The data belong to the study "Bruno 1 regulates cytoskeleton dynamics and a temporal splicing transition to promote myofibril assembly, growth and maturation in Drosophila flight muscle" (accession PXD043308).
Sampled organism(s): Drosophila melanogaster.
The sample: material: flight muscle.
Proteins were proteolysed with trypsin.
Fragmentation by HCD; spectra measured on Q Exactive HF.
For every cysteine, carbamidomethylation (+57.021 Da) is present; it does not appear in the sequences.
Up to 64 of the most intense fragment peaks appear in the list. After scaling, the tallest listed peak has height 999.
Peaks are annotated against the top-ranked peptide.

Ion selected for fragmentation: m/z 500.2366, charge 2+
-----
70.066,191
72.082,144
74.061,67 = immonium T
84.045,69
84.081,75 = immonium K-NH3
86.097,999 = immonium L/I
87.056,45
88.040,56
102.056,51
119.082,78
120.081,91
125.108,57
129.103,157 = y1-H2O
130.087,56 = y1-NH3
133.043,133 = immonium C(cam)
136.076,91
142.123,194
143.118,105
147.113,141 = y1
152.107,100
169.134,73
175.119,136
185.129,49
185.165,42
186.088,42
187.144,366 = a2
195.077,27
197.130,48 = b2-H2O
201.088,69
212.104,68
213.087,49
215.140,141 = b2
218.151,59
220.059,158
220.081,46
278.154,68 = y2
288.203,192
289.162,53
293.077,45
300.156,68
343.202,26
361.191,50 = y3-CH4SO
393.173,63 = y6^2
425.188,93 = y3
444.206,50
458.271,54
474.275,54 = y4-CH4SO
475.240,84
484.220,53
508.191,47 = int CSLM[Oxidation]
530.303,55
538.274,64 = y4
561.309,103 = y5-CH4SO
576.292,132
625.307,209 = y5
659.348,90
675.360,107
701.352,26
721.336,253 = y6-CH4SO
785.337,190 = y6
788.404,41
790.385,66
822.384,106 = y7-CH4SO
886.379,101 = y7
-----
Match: LTCSLM[Oxidation]MK
Confidence in the match: 0.90
Other contenders: LTCSLMM[Oxidation]K [0.05]
The site of the modification is ambiguous.
Modifications: oxidation on M6 | Elemental formula: C40H74N10O13S3 | Precursor mass error: -1.2 ppm | Bonds covered: 7 of 7 | From protein: Small ribosomal subunit protein uS7A (RpS5a, Q24186) | Measured neutral mass: 998.459 Da | Residues the ladder does not order: none